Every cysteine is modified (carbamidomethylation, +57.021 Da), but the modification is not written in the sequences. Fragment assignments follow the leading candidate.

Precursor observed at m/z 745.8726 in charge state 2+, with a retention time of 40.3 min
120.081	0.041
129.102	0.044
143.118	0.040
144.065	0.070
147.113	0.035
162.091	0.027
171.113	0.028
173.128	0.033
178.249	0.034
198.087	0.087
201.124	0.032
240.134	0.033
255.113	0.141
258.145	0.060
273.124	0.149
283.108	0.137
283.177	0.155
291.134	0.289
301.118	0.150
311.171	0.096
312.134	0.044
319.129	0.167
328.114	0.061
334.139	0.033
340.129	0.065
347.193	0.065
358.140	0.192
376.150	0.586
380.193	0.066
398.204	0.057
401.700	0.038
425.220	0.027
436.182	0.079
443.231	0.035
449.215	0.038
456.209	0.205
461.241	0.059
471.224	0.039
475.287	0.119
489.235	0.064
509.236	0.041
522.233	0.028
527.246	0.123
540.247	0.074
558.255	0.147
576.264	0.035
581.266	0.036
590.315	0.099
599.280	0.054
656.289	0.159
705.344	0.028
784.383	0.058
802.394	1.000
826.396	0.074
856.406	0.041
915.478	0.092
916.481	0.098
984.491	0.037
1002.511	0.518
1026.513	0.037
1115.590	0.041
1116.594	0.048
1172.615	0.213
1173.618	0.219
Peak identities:
m/z 147.113: y1
m/z 347.193: y3
m/z 475.287: y4
m/z 590.315: y5
m/z 705.344: y6
m/z 802.394: y7
m/z 401.700: y7++
m/z 915.478: y8
m/z 1002.511: y9
m/z 1115.590: y10
m/z 1172.615: y11
m/z 319.129: b2
m/z 376.150: b3
m/z 489.235: b4
m/z 576.264: b5
m/z 129.102: y1-H2O
m/z 258.145: y2-H2O
m/z 784.383: y7-H2O
m/z 984.491: y9-H2O
m/z 301.118: b2-H2O
m/z 358.140: b3-H2O
m/z 471.224: b4-H2O
m/z 558.255: b5-H2O
m/z 144.065: a1
m/z 291.134: a2
m/z 461.241: a4
m/z 143.118: int. GI-CO
m/z 171.113: int. GI
m/z 173.128: int. IS-CO
m/z 201.124: int. IS
m/z 328.114: int. PDD
m/z 456.209: int. PDDK
m/z 527.246: int. PDDKA
m/z 656.289: int. PDDKAE
m/z 120.081: imm F
m/z 916.481: y8 M+1
m/z 1116.594: y10 M+1
m/z 1173.618: y11 M+1
Interpretation: [+42.0106]-EFGISIPDDKAEK
Certainty: 0.75
Measured neutral mass: 1489.731 Da

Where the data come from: Species of origin: Prevotella intermedia ATCC 25611 = DSM 20706. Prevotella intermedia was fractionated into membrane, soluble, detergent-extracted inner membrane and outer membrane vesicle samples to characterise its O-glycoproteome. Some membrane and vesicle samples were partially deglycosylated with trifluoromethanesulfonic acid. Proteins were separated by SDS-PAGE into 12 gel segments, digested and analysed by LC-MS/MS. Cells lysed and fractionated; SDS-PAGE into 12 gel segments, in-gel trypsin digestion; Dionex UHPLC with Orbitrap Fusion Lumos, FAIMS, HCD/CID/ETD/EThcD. The proteins underwent trypsin digestion. Which instrument? Orbitrap Fusion Lumos.